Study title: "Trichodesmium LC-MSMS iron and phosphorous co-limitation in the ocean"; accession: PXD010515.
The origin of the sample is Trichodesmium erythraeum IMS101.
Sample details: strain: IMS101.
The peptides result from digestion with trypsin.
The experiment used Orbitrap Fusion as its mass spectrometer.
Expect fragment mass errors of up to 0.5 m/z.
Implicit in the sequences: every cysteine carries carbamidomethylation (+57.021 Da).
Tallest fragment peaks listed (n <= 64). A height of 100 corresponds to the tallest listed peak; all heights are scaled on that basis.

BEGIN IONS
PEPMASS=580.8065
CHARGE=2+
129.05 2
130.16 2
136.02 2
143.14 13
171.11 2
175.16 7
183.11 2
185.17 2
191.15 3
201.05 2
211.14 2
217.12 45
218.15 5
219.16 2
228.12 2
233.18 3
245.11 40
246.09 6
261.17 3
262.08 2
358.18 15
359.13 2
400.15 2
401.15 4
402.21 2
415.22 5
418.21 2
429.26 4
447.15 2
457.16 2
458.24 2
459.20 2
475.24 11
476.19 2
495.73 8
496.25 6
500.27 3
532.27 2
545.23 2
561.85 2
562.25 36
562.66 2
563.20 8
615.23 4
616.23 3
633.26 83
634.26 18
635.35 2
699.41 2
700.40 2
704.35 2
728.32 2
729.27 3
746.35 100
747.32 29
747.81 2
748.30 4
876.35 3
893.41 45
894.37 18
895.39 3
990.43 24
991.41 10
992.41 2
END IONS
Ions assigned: y1 at 175.16, y3 at 418.21, y4 at 475.24, y5 at 562.25, y6 at 633.26, y7 at 746.35, y8 at 893.41, y9 at 990.43, y9^2+ at 495.73, b2 at 171.11, b4 at 415.22, y3-H2O at 400.15, y3-NH3 at 401.15, y4-H2O at 457.16, y4-NH3 at 458.24, y5-NH3 at 545.23, y6-H2O at 615.23, y7-H2O at 728.32, y7-NH3 at 729.27, y8-NH3 at 876.35, a2 at 143.14, a5 at 500.27, y4 M+1 at 476.19, y6 M+1 at 634.26, y7 M+1 at 747.32, y8 M+1 at 894.37, y9 M+1 at 991.41
Ranking:
1) GIPFLASGNER - confident
PTMs: none
Theoretical neutral mass: 1159.5986 Da
Share of listed intensity explained: 70%
Bonds covered: 8 of 10
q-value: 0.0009
Cleavage: one end was not made by the enzyme
Order not fixed by the main ion series: G1-I2, N9-E10